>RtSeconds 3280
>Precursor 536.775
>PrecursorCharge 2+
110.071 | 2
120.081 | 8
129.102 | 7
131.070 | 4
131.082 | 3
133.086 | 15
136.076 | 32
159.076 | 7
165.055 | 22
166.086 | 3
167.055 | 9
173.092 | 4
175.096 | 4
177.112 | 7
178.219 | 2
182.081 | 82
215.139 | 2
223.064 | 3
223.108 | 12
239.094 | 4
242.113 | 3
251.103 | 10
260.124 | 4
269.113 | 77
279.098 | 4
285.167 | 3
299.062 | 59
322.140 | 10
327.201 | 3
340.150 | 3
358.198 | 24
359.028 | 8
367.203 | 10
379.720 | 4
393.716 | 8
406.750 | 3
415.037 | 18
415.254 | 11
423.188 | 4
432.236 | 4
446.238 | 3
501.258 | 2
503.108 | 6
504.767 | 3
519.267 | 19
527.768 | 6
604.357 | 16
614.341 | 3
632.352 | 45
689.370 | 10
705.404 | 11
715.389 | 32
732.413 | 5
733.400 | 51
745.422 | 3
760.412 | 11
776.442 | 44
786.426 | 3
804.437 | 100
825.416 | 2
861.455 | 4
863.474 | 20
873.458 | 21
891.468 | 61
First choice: RQFSITASY
Match probability: 99%
PTMs: none
Elemental formula: C48H73N13O15
Monoisotopic mass: 1071.5349 Da
Share of listed intensity explained: 75%
Cleavages seen: 7 of 8
From protein: Solute carrier organic anion transporter family member 2B1 (SLCO2B1, O94956)
Position in protein: 400-408
Organism: Homo sapiens
Residues the ladder does not order: R1-Q2
Fragment annotation: 182.081 [y1], 269.113 [y2], 340.150 [y3], 285.167 [b2], 432.236 [b3], 519.267 [b4], 632.352 [b5], 733.400 [b6], 367.203 [b6^2], 804.437 [b7], 891.468 [b8], 446.238 [b8^2], 251.103 [y2-18], 322.140 [y3-18], 423.188 [y4-18], 501.258 [b4-18], 614.341 [b5-18], 715.389 [b6-18], 358.198 [b6-18^2], 786.426 [b7-18], 393.716 [b7-18^2], 873.458 [b8-18], 604.357 [a5], 705.404 [a6], 776.442 [a7], 863.474 [a8], 527.768 [p-18^2], 131.082 [int. AS-28], 159.076 [int. AS], 173.092 [int. TA], 215.139 [int. IT], 242.113 [int. TAS-18], 260.124 [int. TAS], 120.081 [F immonium], 136.076 [Y immonium]

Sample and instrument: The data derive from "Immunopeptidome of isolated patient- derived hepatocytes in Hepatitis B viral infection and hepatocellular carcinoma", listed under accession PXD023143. Taxon: Homo sapiens. Recorded for this sample: extract: HLA-I bound peptides (immunoprecipitation). Which protease was used? None; the peptides were measured undigested. The instrument in this experiment was Orbitrap Fusion Lumos; ions were fragmented by HCD.